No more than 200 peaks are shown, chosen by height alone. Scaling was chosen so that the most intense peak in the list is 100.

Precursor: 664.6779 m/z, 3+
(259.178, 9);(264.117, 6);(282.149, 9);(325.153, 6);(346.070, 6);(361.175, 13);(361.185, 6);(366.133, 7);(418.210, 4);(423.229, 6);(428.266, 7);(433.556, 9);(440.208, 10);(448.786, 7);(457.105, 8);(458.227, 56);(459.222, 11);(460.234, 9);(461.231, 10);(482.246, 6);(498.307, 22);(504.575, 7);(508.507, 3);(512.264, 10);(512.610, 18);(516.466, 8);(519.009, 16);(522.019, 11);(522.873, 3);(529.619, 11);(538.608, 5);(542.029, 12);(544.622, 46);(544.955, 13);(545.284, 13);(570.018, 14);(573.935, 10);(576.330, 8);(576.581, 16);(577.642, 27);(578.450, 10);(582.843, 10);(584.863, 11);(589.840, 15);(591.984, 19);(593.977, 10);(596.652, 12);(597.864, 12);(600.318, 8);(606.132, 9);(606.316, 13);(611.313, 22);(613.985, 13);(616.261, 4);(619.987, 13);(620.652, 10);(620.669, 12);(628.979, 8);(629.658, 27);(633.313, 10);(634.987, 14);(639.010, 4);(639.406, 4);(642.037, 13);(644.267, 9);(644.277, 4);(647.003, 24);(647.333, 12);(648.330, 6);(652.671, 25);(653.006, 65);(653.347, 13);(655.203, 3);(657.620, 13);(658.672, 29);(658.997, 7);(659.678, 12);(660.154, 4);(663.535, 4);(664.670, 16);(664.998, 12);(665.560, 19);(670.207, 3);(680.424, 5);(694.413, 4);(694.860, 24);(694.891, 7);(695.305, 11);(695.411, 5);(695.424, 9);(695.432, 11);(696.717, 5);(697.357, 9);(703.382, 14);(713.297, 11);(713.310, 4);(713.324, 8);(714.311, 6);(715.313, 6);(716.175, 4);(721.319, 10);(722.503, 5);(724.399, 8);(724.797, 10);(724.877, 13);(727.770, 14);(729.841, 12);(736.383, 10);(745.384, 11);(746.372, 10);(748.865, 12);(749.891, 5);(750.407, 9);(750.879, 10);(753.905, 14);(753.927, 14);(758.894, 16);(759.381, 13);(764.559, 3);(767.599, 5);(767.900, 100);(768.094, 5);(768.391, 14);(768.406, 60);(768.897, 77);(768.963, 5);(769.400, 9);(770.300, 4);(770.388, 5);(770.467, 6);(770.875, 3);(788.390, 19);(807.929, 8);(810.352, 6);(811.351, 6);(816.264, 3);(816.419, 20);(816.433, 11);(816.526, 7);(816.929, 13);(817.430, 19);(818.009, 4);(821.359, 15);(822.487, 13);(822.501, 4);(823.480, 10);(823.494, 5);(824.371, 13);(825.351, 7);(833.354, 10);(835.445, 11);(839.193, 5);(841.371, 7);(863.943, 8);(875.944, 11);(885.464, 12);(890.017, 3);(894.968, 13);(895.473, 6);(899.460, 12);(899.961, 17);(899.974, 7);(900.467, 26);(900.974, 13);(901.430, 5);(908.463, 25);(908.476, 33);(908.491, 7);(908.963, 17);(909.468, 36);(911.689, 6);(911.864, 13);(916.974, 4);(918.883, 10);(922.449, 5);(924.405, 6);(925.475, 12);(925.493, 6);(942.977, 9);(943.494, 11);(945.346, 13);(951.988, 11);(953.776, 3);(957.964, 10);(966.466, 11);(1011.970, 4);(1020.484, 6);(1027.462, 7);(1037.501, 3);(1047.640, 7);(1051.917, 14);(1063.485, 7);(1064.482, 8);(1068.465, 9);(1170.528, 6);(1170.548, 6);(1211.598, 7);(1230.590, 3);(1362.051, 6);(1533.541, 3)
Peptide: AAVQKPVQPKQDDEPPSSA
Certainty: 99%
Modifications: none
Formula: C85H138N24O31
Cleavages seen: 11 of 18
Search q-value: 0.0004
From protein: Small ribosomal subunit protein uS15m (Mrps15, Q9DC71)
Species: Mus musculus
Stretches of unproven order: Q4-K5, P6-Q8, P9-K10, Q11-D13
Annotation:
m/z 264.117: y3
m/z 282.149: internal-PPS
m/z 361.175: y4
m/z 458.227: y5
m/z 498.307: b5
m/z 658.672: prec-H2O³⁺
m/z 658.997: prec-NH3³⁺
m/z 694.860: b13-NH3²⁺
m/z 703.382: b13²⁺
m/z 713.310: internal-PKQDDE
m/z 758.894: b14-H2O²⁺
m/z 759.381: b14-NH3²⁺
m/z 767.900: b14²⁺
m/z 768.406: b14²⁺+i
m/z 816.419: b15²⁺
m/z 822.487: b8
m/z 823.494: b8+i
m/z 875.944: y16²⁺
m/z 899.460: b17-H2O²⁺
m/z 899.961: b17-NH3²⁺
m/z 900.467: b17-NH3²⁺+i
m/z 900.974: b17-NH3²⁺+2i
m/z 908.463: b17²⁺
m/z 908.963: b17²⁺+i
m/z 916.974: y17-NH3²⁺
m/z 925.475: y17²⁺
m/z 942.977: b18-H2O²⁺
m/z 951.988: b18²⁺
m/z 1047.640: b10
m/z 1170.528: y11

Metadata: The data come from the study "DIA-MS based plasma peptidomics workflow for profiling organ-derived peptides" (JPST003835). Species: Mus musculus. Experimental condition: material: liver; extract: endogenous peptide extract. Which protease was used? None; the peptides were measured undigested. Acquisition was done on timsTOF HT.